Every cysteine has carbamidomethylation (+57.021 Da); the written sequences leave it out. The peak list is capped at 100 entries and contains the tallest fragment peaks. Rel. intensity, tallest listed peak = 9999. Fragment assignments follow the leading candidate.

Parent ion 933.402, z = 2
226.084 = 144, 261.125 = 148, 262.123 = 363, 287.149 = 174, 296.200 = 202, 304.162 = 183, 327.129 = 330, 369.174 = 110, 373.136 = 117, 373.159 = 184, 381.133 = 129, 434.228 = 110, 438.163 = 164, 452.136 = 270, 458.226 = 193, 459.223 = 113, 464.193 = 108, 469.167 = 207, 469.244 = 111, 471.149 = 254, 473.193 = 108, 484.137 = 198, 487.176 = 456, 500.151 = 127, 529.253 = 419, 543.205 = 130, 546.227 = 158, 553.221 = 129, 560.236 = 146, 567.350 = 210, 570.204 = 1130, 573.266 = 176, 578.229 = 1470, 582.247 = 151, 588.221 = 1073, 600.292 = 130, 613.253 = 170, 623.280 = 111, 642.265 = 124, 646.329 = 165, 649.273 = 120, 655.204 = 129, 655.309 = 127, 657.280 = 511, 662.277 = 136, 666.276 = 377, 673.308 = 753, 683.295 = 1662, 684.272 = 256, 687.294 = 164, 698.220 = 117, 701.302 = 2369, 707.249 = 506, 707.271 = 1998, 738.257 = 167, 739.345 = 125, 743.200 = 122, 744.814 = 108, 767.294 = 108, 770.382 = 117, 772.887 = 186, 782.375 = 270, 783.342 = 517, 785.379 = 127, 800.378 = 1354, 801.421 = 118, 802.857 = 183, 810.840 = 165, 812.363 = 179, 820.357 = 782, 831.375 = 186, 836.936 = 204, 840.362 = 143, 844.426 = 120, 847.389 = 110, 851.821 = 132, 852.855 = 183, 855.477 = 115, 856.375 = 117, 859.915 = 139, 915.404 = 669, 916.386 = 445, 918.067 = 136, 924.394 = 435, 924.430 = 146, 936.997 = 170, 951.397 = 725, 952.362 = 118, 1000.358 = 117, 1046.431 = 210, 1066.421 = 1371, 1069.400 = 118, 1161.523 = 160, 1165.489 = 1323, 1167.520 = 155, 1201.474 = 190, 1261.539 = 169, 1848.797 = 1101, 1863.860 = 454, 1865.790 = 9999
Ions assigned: 304.162 is y2, 464.193 is y3, 578.229 is y4, 707.271 is y5, 820.357 is y6, 951.397 is y7, 1066.421 is y8, 1165.489 is y9, 847.389 is y14++, 487.176 is b5, 588.221 is b6, 701.302 is b7, 800.378 is b8, 915.404 is b9, 1046.431 is b10, 560.236 is y4-H2O, 1261.539 is y10-NH3, 802.857 is y13-H2O++, 226.084 is b3-H2O, 469.167 is b5-H2O, 570.204 is b6-H2O, 683.295 is b7-H2O, 684.272 is b7-NH3, 782.375 is b8-H2O, 783.342 is b8-NH3, 673.308 is a7, 924.394 is precursor-H2O++, 1865.790 is precursor, 459.223 is int IVDM
Plausible peptides:
  GDAQDTIVDMLENCER 99%
Modifications: only the fixed ones
Formula: C73H120N22O31S2
Share of listed intensity explained: 69%
Backbone bonds with an ion: 11 of 15
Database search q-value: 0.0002
Source protein: Uncharacterized protein (Amuc_1213, B2URF3)
Position in protein: 93-108
Protein's organism: Akkermansia muciniphila
Termini: one end was not made by the enzyme
Order not shown by the fragments: G1-D2, A3-D5, E15-R16

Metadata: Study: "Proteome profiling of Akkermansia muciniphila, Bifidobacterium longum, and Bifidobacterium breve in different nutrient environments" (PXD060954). Sample organism: Akkermansia muciniphila ATCC BAA-835. Conditions of this sample: strain: ATCC BAA-835; treatment: monoculture; medium: BHI base medium; material: cell pellet; time: 24 h. Proteins were subjected to digestion with trypsin. MS instrument: timsTOF Pro.